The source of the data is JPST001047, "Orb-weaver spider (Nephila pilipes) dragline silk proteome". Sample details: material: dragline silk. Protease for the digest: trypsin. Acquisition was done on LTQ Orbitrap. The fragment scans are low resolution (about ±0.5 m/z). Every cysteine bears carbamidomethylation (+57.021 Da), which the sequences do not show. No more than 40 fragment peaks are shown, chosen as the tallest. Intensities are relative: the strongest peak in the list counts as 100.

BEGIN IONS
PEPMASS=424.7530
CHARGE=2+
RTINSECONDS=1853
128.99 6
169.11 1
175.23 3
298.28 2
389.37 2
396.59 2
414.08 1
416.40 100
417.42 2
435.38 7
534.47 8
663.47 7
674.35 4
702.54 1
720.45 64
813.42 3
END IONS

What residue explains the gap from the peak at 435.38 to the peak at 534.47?
The peaks are 99.09 apart, matching valine (V) with residue mass 99.07.

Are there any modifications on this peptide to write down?
No.

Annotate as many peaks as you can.
720.45  y6+
534.47  y4+
435.38  y3+
663.47  y5+
674.35  b6+
175.23  y1+
298.28  b3-NH3+
169.11  b2-NH3+
702.54  y6-H2O+

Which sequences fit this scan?
1. KGEVFIR (firm, 99%)

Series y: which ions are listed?
y1, y3, y4, y5 and y6.

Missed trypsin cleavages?
Missed sites: 1, after K1.

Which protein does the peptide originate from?
Uncharacterized protein (NCL1_48740, A0A8X6TC39), residues 68 to 74.

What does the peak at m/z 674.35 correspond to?
The peak at m/z 674.35 is assigned to b6+, which represents the first 6 residues (KGEVFI), charge 1+.